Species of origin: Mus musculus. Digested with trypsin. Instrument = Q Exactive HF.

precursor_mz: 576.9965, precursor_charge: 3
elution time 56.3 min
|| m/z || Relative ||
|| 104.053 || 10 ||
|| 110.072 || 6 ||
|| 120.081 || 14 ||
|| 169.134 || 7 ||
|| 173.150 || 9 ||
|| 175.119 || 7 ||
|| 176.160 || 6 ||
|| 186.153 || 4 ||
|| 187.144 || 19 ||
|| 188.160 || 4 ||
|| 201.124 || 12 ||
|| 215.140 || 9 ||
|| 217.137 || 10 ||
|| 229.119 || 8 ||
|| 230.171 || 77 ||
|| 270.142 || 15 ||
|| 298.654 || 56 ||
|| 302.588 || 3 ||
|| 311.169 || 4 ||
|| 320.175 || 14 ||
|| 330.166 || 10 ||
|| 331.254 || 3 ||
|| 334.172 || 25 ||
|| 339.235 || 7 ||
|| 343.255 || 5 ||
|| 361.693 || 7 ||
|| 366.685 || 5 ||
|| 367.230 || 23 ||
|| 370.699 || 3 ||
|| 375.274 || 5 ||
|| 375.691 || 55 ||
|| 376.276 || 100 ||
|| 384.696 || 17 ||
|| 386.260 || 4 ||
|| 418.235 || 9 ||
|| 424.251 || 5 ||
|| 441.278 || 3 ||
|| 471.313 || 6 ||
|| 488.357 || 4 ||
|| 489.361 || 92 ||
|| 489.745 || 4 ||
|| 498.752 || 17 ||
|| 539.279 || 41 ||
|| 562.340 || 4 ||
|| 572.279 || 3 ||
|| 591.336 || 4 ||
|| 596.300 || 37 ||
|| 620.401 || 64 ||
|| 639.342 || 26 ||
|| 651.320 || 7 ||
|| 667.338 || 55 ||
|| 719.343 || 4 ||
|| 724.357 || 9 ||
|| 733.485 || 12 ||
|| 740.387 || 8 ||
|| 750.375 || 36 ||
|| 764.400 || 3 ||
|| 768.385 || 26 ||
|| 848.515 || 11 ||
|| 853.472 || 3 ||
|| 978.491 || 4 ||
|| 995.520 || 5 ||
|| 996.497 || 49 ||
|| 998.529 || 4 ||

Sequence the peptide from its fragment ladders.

Precursor record: m/z 576.9965 | charge 3+ | neutral mass 1727.968 Da.

Starting from water plus a proton (19.018), the y series reads from the C-terminus:
y1 376.276: +357.258 = K(+229.16)
y2 489.361: +113.085 = L/I
y3 620.401: +131.040 = M
y4 733.485: +113.084 = L/I
y5 848.515: +115.030 = D
From the last y ion up to MH+: 880.46 = a stretch of undetermined residues

b ladder, read from the N-terminal end, beginning with a proton (1.007):
b1 367.230: +366.223 = H with the terminal +229.16
b2 424.251: +57.021 = G
b3 539.279: +115.028 = D
b4 596.300: +57.021 = G
b5 667.338: +71.038 = A
b6 768.385: +101.047 = T
b8 996.497: +228.112 = a gap that may be D + L/I, or E + V, or M + P (this step gives no order)

Given the precursor mass, the b ion at 768.385 and the y ion at 848.515 break bonds that are 113.08 apart: L/I

We match the spectrum to [TMT6plex]-HGDGATLDIMLK[TMT6plex], calculated mass 1727.965 Da. The mass differences alone cannot distinguish L from I.

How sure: very high, 99%
Peak assignments:
m/z 104.053: M immonium
m/z 110.072: H immonium
m/z 187.144: TL-28 internal
m/z 201.124: LD-28 internal
m/z 215.140: TL internal
m/z 229.119: LD internal
m/z 230.171: whole tag
m/z 270.142: b(3)^2
m/z 298.654: b(4)^2
m/z 330.166: TLD internal
m/z 334.172: b(5)^2
m/z 339.235: a(1)
m/z 367.230: b(1)
m/z 375.691: b(6)-18^2
m/z 376.276: y(1)
m/z 384.696: b(6)^2
m/z 424.251: b(2)
m/z 489.361: y(2)
m/z 489.745: b(8)-18^2
m/z 498.752: b(8)^2
m/z 539.279: b(3)
m/z 596.300: b(4)
m/z 620.401: y(3)
m/z 639.342: a(5)
m/z 667.338: b(5)
m/z 733.485: y(4)
m/z 740.387: a(6)
m/z 750.375: b(6)-18
m/z 768.385: b(6)
m/z 848.515: y(5)
m/z 978.491: b(8)-18
m/z 996.497: b(8)